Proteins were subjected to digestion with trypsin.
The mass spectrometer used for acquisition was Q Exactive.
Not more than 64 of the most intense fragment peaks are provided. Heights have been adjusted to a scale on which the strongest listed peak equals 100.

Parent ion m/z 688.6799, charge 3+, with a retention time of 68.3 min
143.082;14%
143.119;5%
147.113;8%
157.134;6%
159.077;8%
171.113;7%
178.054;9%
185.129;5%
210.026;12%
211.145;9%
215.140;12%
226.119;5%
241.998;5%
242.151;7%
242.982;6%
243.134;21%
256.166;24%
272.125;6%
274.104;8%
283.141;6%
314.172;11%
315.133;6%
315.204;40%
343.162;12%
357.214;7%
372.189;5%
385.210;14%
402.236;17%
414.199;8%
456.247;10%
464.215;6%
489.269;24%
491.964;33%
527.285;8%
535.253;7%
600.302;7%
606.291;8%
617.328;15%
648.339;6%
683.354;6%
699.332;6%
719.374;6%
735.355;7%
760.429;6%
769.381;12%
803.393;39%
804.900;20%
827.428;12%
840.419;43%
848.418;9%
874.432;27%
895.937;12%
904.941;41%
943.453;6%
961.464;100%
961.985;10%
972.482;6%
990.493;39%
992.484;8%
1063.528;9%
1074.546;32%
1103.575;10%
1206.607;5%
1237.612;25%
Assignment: AAIEAAGDKYISADAQSSPAK, probability 99%
Modifications: none | Chemical formula: C88H142N24O33 | Calculated monoisotopic mass: 2063.0171 Da | Precursor mass error: +0.4 ppm | Matched intensity: 79% | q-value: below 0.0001 | Observed mass: 2063.018 Da
Fragment annotation:
143.082 b2+
147.113 y1+
157.134 AI-CO internal
159.077 SA internal
185.129 AI internal
215.140 IE-CO internal
243.134 IE internal
256.166 b3+
272.125 EAA internal
274.104 SAD internal
314.172 AIE internal
315.133 DAQ internal
315.204 y3+
343.162 SSPA internal
357.214 a4+
372.189 AGDK internal
385.210 b4+
402.236 y4+
456.247 b5+
464.215 GDKY internal
489.269 y5+
527.285 b6+
600.302 y6-NH3+
617.328 y6+
683.354 y13++
699.332 b8+
769.381 y15++
803.393 y8+
804.900 y16++
827.428 b9+
840.419 y17++
874.432 y9+
895.937 y18-H2O++
904.941 y18++
943.453 y10-H2O+
961.464 y10+
972.482 b10-H2O+
990.493 b10+
1074.546 y11+
1103.575 b11+
1237.612 y12+